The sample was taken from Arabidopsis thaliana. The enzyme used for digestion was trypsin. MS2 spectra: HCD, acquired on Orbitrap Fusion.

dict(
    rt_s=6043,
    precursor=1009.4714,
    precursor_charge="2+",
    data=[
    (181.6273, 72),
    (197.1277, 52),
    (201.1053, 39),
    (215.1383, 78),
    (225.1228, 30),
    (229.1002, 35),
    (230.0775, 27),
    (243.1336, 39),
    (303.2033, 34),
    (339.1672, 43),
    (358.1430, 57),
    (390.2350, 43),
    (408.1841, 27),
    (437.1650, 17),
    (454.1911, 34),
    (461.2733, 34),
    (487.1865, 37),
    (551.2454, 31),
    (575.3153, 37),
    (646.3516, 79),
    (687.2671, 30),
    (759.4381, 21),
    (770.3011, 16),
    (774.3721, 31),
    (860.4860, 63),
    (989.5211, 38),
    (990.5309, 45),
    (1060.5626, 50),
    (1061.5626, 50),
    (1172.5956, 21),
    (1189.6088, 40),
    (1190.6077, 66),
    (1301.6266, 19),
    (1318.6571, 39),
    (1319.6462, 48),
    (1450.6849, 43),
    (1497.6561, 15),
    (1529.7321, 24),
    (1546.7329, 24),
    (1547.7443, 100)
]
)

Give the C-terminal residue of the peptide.
That is lysine (K).

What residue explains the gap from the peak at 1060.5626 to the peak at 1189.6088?
Gap of 129.0462 observed, consistent with residue mass 129.0426 for glutamate (E).

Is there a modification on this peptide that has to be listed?
No, there is none to report.

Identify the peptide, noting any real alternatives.
ELNDPMEEAETIANASGVK
Estimated confidence: 99%

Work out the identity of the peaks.
mz,ion
303.2033,y3
390.2350,y4
461.2733,y5
575.3153,y6
646.3516,y7
759.4381,y8
860.4860,y9
989.5211,y10
1060.5626,y11
1189.6088,y12
1318.6571,y13
1546.7329,y15
243.1336,b2
1301.6266,y13-NH3
1529.7321,y15-NH3
225.1228,b2-H2O
339.1672,b3-H2O
454.1911,b4-H2O
551.2454,b5-H2O
215.1383,a2
201.1053,internal PM-CO
229.1002,internal PM
230.0775,internal ND
358.1430,internal PME
487.1865,internal PMEE
687.2671,internal PMEEAE
990.5309,y10 M+1
1061.5626,y11 M+1

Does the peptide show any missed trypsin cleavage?
No, none.

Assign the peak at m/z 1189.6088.
The identity of the m/z 1189.6088 peak is y12: the last 12 residues (EAETIANASGVK), charge 1+.

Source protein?
DEAD-box ATP-dependent RNA helicase 35 (RH35, Q9LU46), residues 530 to 548 (shared; other genes: 3).